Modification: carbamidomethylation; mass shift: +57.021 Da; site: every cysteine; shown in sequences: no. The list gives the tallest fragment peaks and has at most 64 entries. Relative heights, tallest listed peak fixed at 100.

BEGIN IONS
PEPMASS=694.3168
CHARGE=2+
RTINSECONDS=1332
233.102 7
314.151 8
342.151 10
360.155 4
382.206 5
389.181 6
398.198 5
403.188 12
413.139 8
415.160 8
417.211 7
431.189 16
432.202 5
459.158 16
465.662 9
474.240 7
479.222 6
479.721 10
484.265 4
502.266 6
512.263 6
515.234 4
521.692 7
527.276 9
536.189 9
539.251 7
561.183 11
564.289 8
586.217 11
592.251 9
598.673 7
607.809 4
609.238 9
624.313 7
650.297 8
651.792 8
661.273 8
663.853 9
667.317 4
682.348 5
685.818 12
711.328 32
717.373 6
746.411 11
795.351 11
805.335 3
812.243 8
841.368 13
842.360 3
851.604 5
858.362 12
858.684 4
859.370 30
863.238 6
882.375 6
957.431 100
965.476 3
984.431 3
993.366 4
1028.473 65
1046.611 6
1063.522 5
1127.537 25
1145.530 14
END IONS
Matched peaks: y6 (711.328), y7 +M(ox) (858.362), y8 +V (957.431), y8(2+) (479.222), y9 +A (1028.473), y10 +V (1127.537), b3 +EMV (360.155), b4 +A (431.189), b3-H2O (342.151)
Putative peptide: EMVAVM(ox)SNEYAK
Estimated confidence: fairly high, 90%
PTMs: oxidation on M6
Precursor mass error: +2.2 ppm
Bonds covered: 5 of 11
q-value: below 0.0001
Neutral mass: 1386.619 Da
Residues whose order the peaks leave open: E1-M2, S7-K12

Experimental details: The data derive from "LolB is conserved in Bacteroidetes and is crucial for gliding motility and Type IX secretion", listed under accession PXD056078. organism=Flavobacterium johnsoniae. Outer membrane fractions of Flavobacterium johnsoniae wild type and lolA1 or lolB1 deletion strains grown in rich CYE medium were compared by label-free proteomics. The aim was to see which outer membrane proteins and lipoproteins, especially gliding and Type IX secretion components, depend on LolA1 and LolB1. Proteins were subjected to digestion with trypsin. The experiment used timsTOF Pro as its mass spectrometer.